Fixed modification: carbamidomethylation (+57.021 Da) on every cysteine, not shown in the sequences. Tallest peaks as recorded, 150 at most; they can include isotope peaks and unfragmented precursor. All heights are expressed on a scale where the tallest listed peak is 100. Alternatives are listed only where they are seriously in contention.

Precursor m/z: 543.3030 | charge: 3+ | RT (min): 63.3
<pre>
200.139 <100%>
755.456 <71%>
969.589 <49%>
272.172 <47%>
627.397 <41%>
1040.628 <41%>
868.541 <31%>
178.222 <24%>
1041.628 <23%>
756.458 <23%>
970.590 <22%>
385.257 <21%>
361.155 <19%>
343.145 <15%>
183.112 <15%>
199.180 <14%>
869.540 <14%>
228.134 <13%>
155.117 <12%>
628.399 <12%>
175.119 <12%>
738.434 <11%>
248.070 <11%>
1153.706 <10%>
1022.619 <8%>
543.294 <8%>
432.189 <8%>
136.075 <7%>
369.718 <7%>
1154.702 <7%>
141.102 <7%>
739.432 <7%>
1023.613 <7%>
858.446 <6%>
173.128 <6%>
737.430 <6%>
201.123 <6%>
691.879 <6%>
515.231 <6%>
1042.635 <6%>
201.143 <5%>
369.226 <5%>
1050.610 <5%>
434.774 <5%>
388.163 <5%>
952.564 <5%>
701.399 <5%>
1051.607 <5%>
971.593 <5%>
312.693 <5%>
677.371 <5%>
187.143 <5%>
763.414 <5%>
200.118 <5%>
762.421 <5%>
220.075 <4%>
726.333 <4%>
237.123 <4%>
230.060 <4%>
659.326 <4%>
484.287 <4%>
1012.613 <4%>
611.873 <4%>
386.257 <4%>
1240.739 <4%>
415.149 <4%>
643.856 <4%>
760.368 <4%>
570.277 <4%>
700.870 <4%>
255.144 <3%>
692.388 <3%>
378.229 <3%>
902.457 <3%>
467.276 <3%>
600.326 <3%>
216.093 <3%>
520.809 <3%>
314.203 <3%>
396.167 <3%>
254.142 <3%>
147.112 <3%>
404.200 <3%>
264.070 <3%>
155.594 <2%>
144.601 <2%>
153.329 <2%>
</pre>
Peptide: NICSLATIQK(+114.04)IPR (99%)
PTMs: a diglycine remnant of ubiquitin on K10; Elemental formula: C69H122N22O21S; Monoisotopic mass: 1626.8876 Da; Mass error: -0.2 ppm; Share of listed intensity explained: 78%; Backbone bonds with an ion: 11 of 12; Order not fixed by the main ion series: N1-I2
Explained peaks: 200.139 a2, 755.456 y5, 969.589 y7, 272.172 y2, 627.397 y4, 1040.628 y8, 868.541 y6, 1041.628 y8+i, 756.458 y5+i, 970.590 y7+i, 385.257 y3, 361.155 int(ICS), 343.145 int(ICS-H2O), 183.112 int(SL-H2O), 869.540 y6+i, 228.134 b2, 628.399 y4+i, 175.119 y1, 738.434 y5-NH3, 248.070 int(CS), 1153.706 y9, 1022.619 y8-H2O, 432.189 int(CSLA), 369.718 y5-NH3²⁺, 1154.702 y9+i, 739.432 y5-NH3+i, 173.128 int(SL-CO), 201.123 int(SL), 691.879 y11-H2O²⁺, 1042.635 y8+2i, 201.143 a2+i, 434.774 y6²⁺, 388.163 b3, 952.564 y7-NH3, 971.593 y7+2i, 220.075 int(CS-CO), 230.060 int(CS-H2O), 659.326 b6, 484.287 int(IQK(+114.04)), 611.873 y10-H2O²⁺, 386.257 y3+i, 1240.739 y10, 760.368 b7, 570.277 b5-H2O, 255.144 y2-NH3, 378.229 y5²⁺, 520.809 y8²⁺, 314.203 y4²⁺

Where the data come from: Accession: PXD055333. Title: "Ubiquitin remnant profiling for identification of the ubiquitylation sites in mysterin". Sample from Homo sapiens. Sample details: strain: HEK293T; material: cells; genotype: mysterin RING finger mutant (H4014N) overexpression; extract: K-ε-GG ubiquitin remnant peptide enrichment. The digestion used trypsin. Instrument = Orbitrap Fusion Lumos; fragmentation = HCD.